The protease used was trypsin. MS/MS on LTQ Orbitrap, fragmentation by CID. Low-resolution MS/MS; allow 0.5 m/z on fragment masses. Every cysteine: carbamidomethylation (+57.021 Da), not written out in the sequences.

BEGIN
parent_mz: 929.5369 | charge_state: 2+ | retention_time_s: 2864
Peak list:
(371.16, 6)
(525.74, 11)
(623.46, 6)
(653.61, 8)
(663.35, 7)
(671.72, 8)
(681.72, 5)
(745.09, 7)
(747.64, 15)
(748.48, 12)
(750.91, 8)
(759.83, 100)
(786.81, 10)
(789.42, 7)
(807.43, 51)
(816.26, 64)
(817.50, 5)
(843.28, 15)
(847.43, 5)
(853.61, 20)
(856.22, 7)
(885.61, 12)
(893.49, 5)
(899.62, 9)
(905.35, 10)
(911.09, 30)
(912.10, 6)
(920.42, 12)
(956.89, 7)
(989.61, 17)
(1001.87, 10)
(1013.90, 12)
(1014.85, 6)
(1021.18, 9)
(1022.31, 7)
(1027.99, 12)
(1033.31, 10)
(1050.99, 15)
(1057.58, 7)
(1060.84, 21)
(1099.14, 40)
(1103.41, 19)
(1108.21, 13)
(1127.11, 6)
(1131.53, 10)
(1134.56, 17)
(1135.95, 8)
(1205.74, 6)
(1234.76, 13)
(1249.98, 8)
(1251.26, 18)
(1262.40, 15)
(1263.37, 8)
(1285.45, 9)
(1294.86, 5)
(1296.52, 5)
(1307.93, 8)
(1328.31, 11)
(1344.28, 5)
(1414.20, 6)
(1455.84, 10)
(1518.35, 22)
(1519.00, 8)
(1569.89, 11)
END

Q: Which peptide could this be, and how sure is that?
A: {"IILPDATTLLNYQLNR": "almost certain"}

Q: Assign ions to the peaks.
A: 623.46 -> b6, 759.83 -> y13++, 789.42 -> y6-H2O, 807.43 -> y6, 816.26 -> y14++, 1134.56 -> y9, 1569.89 -> b14

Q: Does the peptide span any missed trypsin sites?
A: Count: 0.